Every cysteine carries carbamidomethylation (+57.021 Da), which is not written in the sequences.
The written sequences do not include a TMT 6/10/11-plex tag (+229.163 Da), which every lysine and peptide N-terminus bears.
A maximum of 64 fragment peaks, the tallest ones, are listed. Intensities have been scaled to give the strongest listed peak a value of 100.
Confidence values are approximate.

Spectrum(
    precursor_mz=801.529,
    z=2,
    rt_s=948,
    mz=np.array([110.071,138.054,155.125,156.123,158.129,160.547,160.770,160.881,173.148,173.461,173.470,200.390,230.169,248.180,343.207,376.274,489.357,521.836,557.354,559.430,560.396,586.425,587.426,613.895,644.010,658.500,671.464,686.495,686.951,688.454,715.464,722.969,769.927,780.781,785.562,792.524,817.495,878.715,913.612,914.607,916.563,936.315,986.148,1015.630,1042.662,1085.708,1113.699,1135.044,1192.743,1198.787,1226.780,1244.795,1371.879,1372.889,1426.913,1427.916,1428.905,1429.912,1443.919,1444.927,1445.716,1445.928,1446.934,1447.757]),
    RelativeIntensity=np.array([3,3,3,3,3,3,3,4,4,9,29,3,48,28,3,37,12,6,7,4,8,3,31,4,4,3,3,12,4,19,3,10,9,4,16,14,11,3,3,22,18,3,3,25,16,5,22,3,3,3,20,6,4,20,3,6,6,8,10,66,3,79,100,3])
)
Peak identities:
mz,ion
230.169,whole tag
376.274,y_1
489.357,y_2
521.836,b_5++
557.354,b_6++
559.430,a_1
560.396,y_3
587.426,b_1
613.895,b_7++
658.500,a_2
686.495,b_2
688.454,y_4
785.562,b_3
792.524,precursor-H2O++
817.495,y_5
914.607,b_4
916.563,y_6
1015.630,y_7
1042.662,b_5
1085.708,a_6
1113.699,b_6
1198.787,a_7
1226.780,b_7
Best hit: KVVEQALK
Probability correct: 0.99
PTMs: only the fixed ones
Formula: C65[13C]12H135N14[15N]3O18
Explained intensity: 43%
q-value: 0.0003
Precursor neutral mass: 1601.043 Da
Residues the ladder does not order: none

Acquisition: Derived from Thermochaetoides thermophila. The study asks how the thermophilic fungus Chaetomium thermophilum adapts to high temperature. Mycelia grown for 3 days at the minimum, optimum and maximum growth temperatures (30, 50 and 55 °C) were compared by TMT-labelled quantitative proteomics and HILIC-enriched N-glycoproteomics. Recorded for this sample: strain: CGMCC 3.17990; material: mycelium; medium: CCM medium; time: 3 days growth; temperature: 30, 50 and 55 °C mixed in one TMT set; fraction: 17. The enzyme used for digestion was trypsin. Precursors were fragmented using HCD; instrument: Q Exactive Plus.